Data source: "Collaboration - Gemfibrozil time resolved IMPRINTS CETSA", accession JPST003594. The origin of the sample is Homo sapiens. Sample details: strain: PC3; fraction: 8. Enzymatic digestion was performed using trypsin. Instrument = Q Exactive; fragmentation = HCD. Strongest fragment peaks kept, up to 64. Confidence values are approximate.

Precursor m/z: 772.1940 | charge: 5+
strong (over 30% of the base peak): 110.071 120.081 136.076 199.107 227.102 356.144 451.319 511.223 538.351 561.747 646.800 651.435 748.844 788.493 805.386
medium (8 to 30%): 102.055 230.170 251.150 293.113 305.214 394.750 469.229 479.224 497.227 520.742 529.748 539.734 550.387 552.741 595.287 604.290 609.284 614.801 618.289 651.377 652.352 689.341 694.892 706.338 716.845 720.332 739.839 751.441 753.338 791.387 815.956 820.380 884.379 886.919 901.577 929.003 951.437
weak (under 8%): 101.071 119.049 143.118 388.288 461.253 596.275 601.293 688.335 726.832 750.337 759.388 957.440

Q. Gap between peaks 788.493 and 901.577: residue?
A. The gap is 113.084, which matches leucine or isoleucine (L/I), residue mass 113.084.

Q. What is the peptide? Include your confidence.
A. (tmtpro)-M(ox)GEDMHTIGFGIYEVPEELSGQTNIHLSK(tmtpro) (confidence 98%)

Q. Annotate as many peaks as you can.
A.
ion	m/z
y1	451.319
y2	538.351
y3	651.435
y4	788.493
y4 2+	394.750
y5	901.577
y9 2+	651.377
y10 2+	694.892
y11 2+	751.441
y12 2+	815.956
y14 2+	929.003
b4	753.338
b5	884.379
b6 2+	511.223
b7 2+	561.747
b8 2+	618.289
b9 2+	646.800
b10 2+	720.332
b11 2+	748.844
b12 2+	805.386
b13 2+	886.919
b14 2+	951.437
b4-CH4SO	689.341
b5-CH4SO	820.380
b6-CH4SO	957.440
b7-H2O 2+	552.741
b8-H2O 2+	609.284
b11-H2O 2+	739.839
prec-CH4SO 5+	759.388
int. PE-CO	199.107
int. PE	227.102
int. IH	251.150
int. YE	293.113
int. PEE	356.144
int. PEEL	469.229
Imm-Q	101.071
Imm-E	102.055
Imm-H	110.071
Imm-F	120.081
Imm-Y	136.076
intact tag	305.214

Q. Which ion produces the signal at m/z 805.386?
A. For m/z 805.386, the assignment is b12 2+: the first 12 residues (MGEDMHTIGFGI), charge 2+.

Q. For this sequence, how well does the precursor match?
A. By calculation the m/z is 772.1934, which means an error of +0.7 ppm.

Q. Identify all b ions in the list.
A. b4, b5, b6, b7, b8, b9, b10, b11, b12, b13 and b14.

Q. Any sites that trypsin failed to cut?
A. No missed sites.